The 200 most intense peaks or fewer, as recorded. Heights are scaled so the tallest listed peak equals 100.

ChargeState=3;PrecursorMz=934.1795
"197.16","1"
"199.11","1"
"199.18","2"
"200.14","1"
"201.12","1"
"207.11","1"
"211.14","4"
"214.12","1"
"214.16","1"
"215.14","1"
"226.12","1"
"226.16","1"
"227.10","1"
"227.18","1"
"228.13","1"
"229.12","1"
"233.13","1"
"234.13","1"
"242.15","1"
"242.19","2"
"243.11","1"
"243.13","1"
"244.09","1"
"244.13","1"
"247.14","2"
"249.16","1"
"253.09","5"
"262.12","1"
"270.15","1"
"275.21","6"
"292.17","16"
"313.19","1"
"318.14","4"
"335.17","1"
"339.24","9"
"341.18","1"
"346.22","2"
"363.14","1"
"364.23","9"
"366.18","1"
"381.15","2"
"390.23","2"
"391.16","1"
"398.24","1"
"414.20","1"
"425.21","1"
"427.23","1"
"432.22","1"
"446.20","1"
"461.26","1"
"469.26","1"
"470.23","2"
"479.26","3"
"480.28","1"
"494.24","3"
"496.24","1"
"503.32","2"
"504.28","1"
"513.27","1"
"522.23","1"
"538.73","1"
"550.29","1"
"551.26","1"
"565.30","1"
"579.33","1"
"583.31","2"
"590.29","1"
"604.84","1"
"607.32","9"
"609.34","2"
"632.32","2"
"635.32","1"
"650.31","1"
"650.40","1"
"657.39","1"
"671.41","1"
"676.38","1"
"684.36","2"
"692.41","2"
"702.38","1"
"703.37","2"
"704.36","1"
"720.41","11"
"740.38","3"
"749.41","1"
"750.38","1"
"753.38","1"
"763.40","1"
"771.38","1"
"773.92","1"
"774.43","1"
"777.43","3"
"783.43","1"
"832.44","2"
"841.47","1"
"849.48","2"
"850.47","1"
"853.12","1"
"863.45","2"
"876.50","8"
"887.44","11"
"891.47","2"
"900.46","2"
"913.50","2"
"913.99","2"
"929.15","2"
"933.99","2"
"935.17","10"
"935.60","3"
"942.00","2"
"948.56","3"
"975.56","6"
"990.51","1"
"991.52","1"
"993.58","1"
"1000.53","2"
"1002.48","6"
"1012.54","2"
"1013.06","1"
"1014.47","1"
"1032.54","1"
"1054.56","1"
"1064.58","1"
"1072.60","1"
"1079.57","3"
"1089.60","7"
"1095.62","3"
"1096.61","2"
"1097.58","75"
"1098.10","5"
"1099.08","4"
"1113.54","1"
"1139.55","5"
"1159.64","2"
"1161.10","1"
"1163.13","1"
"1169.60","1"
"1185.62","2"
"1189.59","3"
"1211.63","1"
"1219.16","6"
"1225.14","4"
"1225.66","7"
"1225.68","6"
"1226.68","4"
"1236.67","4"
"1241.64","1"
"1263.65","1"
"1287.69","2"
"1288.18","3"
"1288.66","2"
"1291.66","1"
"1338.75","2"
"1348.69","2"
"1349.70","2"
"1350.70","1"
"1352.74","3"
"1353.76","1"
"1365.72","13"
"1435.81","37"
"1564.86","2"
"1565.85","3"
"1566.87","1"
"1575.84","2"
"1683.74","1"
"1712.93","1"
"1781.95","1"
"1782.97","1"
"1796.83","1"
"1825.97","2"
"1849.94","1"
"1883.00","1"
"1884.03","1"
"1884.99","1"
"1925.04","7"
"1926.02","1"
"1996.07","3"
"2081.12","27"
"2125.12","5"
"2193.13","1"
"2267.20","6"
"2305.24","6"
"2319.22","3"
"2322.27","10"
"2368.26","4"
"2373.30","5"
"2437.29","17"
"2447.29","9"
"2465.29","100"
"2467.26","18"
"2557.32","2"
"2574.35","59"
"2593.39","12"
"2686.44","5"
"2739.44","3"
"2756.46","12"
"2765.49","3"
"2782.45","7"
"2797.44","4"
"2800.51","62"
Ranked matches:
1. LLHDQIGVVNFEPLKPLFMLAYSR - secure
Modified residues: none
Chemical formula: C132H206N32O33S
Calculated monoisotopic mass: 2799.5146 Da
Error: +0.7 ppm
Share of listed intensity explained: 55%
Bonds covered: 19 of 23
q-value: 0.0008
Organism: Nematostella vectensis
Observed mass: 2799.517 Da
Labelled peaks: y3+ +YSR at 425.21 | y5+ +LA at 609.34 | y6+ +M at 740.38 | y7+ +F at 887.44 | y8+ +L at 1000.53 | y9+ +P at 1097.58 | y10+ +K at 1225.68 | y11+ +L at 1338.75 | y12+ +P at 1435.81 | y13+ +E at 1564.86 | y15+ +NF at 1825.97 | y15++ at 913.50 | y16+ +V at 1925.04 | y18+ +GV at 2081.12 | y20+ +QI at 2322.27 | y21+ +D at 2437.29 | y21++ at 1219.16 | y22+ +H at 2574.35 | y22++ at 1287.69 | b2+ +LL at 227.18 | b3+ +H at 364.23 | b4+ +D at 479.26 | b5+ +Q at 607.32 | b6+ +I at 720.41 | b7+ +G at 777.43 | b8+ +V at 876.50 | b9+ +V at 975.56 | b10+ +N at 1089.60 | b11+ +F at 1236.67 | b12+ +E at 1365.72 | b14+ +PL at 1575.84 | b19++ at 1096.61 | y9-H2O+ at 1079.57 | y13-H2O++ at 773.92 | y13-NH3++ at 774.43 | y18-NH3++ at 1032.54 | y22-NH3+ at 2557.32 | b3-H2O+ at 346.22 | b5-NH3+ at 590.29 | b6-NH3+ at 703.37 | b12-NH3+ at 1348.69 | a2+ at 199.18 | a5+ at 579.33 | a6+ at 692.41 | p+ at 2800.51 | int(EP-CO) at 199.11 | int(PL) at 211.14 | int(VN) at 214.12 | int(QI-CO) at 214.16 | int(EP) at 227.10 | int(NF-CO) at 234.13 | int(QI) at 242.15 | int(LK) at 242.19 | int(DQ) at 244.09 | int(HD) at 253.09 | int(NF) at 262.12 | int(VVN) at 313.19 | int(PLK) at 339.24 | int(LHD) at 366.18 | int(HDQ) at 381.15 | int(NFE) at 391.16 | int(QIGV) at 398.24 | int(DQIG) at 414.20 | int(LHDQ) at 494.24 | y10+ 13C at 1226.68 | y22++ 13C at 1288.18 | y13+ 13C at 1565.85

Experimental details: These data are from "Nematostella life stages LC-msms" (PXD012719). Taxon: Nematostella vectensis. The digest was prepared with trypsin. Mass spectrometer used: Q Exactive. Fragments with a clear isotope pattern were recalculated as singly charged ions.